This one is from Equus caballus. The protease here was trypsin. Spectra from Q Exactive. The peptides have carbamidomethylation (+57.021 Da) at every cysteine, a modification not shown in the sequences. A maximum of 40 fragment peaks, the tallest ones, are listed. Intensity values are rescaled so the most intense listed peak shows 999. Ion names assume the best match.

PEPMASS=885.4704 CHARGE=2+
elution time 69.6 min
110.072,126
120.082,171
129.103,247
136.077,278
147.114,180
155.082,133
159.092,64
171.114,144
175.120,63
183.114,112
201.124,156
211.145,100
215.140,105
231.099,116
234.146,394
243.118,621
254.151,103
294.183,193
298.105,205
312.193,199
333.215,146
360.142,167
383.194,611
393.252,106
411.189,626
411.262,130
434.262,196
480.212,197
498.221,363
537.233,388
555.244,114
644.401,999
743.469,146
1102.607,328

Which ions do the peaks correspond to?
y1-18 129.103; y1 147.114; a2 155.082; GI internal 171.114; LS-18 internal 183.114; LS internal 201.124; PL internal 211.145; IT internal 215.140; TE internal 231.099; y2 234.146; PLT-18 internal 294.183; b3 298.105; PLT internal 312.193; y3 333.215; TEE internal 360.142; a4 383.194; b4 411.189; VPLT internal 411.262; y4 434.262; b5-18 480.212; b5 498.221; b6-18 537.233; b6 555.244; y6 644.401; y7 743.469; y10 1102.607

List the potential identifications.
[Gln->pyro-Glu]-QADLSGITEEVPLTVSK
Estimated confidence: 99%

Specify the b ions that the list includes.
b3, b4, b5 and b6.

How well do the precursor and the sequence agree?
Theory gives m/z 885.4620; the error is then +9.5 ppm.

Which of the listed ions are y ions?
y1, y2, y3, y4, y6, y7 and y10.